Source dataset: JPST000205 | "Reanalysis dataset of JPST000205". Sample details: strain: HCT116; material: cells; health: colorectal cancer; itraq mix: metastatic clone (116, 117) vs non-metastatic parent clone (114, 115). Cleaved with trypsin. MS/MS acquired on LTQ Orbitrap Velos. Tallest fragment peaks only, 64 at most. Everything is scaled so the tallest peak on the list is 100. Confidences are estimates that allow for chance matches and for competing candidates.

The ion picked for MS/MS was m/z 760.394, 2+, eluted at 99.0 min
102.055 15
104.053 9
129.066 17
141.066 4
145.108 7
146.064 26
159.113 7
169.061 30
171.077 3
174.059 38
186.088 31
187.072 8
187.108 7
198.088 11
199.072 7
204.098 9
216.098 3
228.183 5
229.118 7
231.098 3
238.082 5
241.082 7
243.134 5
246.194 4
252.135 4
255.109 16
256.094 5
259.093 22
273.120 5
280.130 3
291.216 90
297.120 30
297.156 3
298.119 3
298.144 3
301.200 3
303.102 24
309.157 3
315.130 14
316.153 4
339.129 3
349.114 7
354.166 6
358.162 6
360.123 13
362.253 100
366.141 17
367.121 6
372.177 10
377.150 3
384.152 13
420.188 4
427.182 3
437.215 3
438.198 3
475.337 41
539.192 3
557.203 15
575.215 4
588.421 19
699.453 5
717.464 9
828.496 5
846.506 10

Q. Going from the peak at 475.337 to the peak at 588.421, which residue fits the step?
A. The difference is 113.084, which corresponds to leucine or isoleucine (L/I), residue mass 113.084.

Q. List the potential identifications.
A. (+42.01)-MEGQSVEELLAK(+144.10)
Confidence: high
Runners-up: none in contention

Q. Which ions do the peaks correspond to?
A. Imm-E (102.055), Imm-M (104.053), a1 (146.064), internal SV-CO (159.113), internal EG-H2O (169.061), b1 (174.059), internal GQ (186.088), internal EG (187.072), internal SV (187.108), internal QS-H2O (198.088), internal QS (216.098), internal VE (229.118), internal EE-CO (231.098), internal EE-H2O (241.082), internal EL (243.134), internal GQS-H2O (255.109), internal EE (259.093), internal GQS (273.120), y1 (291.216), internal EGQ-H2O (297.120), b2 (303.102), internal EGQ (315.130), internal SVE (316.153), internal EEL-H2O (354.166), internal VEE (358.162), b3 (360.123), y2 (362.253), internal EEL (372.177), y3 (475.337), b5-H2O (557.203), b5 (575.215), y4 (588.421), y5-H2O (699.453), y5 (717.464), y6-H2O (828.496), y6 (846.506)